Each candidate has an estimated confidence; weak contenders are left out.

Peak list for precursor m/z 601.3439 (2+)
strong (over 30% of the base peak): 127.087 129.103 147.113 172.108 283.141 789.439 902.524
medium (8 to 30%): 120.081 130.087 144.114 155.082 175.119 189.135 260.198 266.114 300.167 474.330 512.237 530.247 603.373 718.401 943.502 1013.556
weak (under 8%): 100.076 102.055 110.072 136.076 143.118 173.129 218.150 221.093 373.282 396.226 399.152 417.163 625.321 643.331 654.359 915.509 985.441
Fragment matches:
ion	m/z
y(1)	147.11
y(2)	260.20
y(3)	373.28
y(4)	474.33
y(5)	603.37
y(6)	718.40
y(7)	789.44
y(8)	902.52
b(1)	172.11
b(2)	300.17
y(1)-H2O	129.10
y(1)-NH3	130.09
y(9)-NH3	1013.56
b(2)-NH3	283.14
b(3)-NH3	396.23
a(1)	144.11
int. ADET	417.16
imm. E	102.06
Candidates, best first:
- [Carbamyl]-KQLADETLLK (almost certain)
Mods: carbamylation on the N-terminus; Chemical formula: C52H92N14O18; Precursor mass error: +1.5 ppm; Backbone bonds with an ion: 9 of 9; Protein match: Lamin-B1 (LMNB1, P20700); Order taken from the database: none

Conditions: The sample under study is from Homo sapiens. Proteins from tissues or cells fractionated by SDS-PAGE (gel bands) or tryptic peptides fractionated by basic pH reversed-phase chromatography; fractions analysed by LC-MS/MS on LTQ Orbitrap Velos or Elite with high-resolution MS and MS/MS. Digested with trypsin. The fragmentation method was HCD.